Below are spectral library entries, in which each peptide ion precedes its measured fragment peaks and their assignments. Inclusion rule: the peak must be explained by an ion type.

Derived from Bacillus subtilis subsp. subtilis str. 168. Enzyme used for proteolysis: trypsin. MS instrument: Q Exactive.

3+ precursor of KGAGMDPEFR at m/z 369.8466
104.053 48 immonium M
112.087 15 immonium R-NH3
120.081 16 immonium F
129.067 3 internal GA
157.109 3 y1-H2O
158.093 16 y1-NH3
175.119 53 y1
186.089 3 internal GAG
199.109 12 internal PE-CO
227.102 10 internal PE
239.150 3 b3-H2O
296.172 6 b4-H2O
304.098 4 internal GMD
305.162 4 y2-NH3
314.182 43 b4
317.129 6 internal GAGM
322.188 77 y2
433.220 10 y3-H2O
445.222 29 b5
451.230 43 y3
531.258 3 y4-NH3
542.241 3 b6-H2O
548.283 100 y4
560.253 24 b6
Conf.: confident

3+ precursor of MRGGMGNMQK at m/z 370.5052
101.072 17 immonium Q
104.053 86 immonium M
112.088 10 immonium R-NH3
129.103 94 y1-H2O
130.087 43 y1-NH3
138.092 34 y2^2
147.113 55 y1
201.600 8 b4^2
257.161 20 y2-H2O
258.144 36 y2-NH3
303.113 22 internal MGN
374.197 23 a4
402.192 100 b4
406.210 22 y3
503.228 7 y4-NH3
505.237 22 a5
520.257 11 y4
533.234 16 b5
560.253 26 y5-NH3
577.275 39 y5
590.254 17 b6
704.297 15 b7
Conf.: confident

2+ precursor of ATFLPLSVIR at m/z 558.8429
120.081 89 immonium F
145.097 9 a2
173.093 7 b2
175.119 8 y1
183.150 3 internal LP-CO
211.145 5 internal LP
302.150 52 b3-H2O
320.160 7 b3
342.724 6 y6^2
474.304 7 y4
587.390 5 y5
684.442 100 y6
797.523 7 y7
944.590 7 y8
Conf.: confident

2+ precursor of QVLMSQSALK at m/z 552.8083
101.071 11 a1
104.053 29 immonium M
129.102 86 y1-H2O
130.087 47 y1-NH3
147.113 67 y1
200.140 100 a2
210.124 35 b2-H2O
211.108 11 b2-NH3
216.098 9 internal SQ
228.135 27 b2
260.197 24 y2
272.160 7 internal SAL
323.208 14 b3-H2O
324.192 22 b3-NH3
331.234 11 y3
341.220 8 b3
418.265 18 y4
633.357 85 y6
764.394 53 y7
827.415 11 b8-H2O
877.484 82 y8
Conf.: confident